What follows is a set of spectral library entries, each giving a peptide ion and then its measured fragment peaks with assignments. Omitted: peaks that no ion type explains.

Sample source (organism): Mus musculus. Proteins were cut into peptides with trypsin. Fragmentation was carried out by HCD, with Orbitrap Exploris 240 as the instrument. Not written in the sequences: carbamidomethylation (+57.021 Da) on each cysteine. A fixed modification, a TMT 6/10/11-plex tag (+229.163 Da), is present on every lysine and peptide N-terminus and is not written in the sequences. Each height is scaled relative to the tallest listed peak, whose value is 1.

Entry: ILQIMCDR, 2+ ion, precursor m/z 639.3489
<peaks>
	158.092;0.17 y1-NH3
	175.119;0.87 y1
	230.170;1.00 intact tag
	315.259;0.29 a1
	343.254;0.37 b1
	433.150;0.11 y3-NH3
	456.338;0.16 b2
	584.396;0.36 b3
	697.481;0.23 b4
	822.360;0.13 y6
	935.443;0.43 y7
</peaks>
Confidence: very high, 99%

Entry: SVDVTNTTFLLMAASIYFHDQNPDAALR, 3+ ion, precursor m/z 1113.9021
<peaks>
	110.071;0.43 immonium H
	120.081;1.00 immonium F
	136.075;0.30 immonium Y
	175.119;0.39 y1
	230.168;0.32 intact tag
	416.271;0.16 b2
	430.276;0.98 y4
	531.296;0.66 b3
	630.365;0.47 b4
	642.356;0.29 y6
	731.413;0.43 b5
	756.398;0.21 y7
	845.457;0.46 b6
	884.457;0.63 y8
	946.504;0.27 b7
	999.483;0.48 y9
	1029.542;0.66 b8-H2O
	1047.552;0.42 b8
	1136.542;0.51 y10
	1176.610;0.18 b9-H2O
	1194.622;0.59 b9
	1283.607;0.43 y11
	1307.704;0.46 b10
	1420.791;0.24 b11
	1446.672;0.59 y12
	1646.791;0.32 y14
	1717.829;0.20 y15
	1788.867;0.20 y16
</peaks>
Confidence: very high, 99%

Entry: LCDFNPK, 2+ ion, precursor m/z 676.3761
<peaks>
	120.081;0.11 immonium F
	133.043;0.07 immonium C(cam)
	230.170;1.00 intact tag
	315.259;0.12 a1
	343.254;0.16 b1
	376.275;0.29 y1
	473.328;0.42 y2
	587.373;0.07 y3
	618.312;0.29 b3
	717.417;0.07 y4-NH3
	734.440;0.11 y4
	765.380;0.11 b4
	851.429;0.07 a5
	879.423;0.23 b5
	1009.497;0.08 y6
</peaks>
Confidence: very high, 99%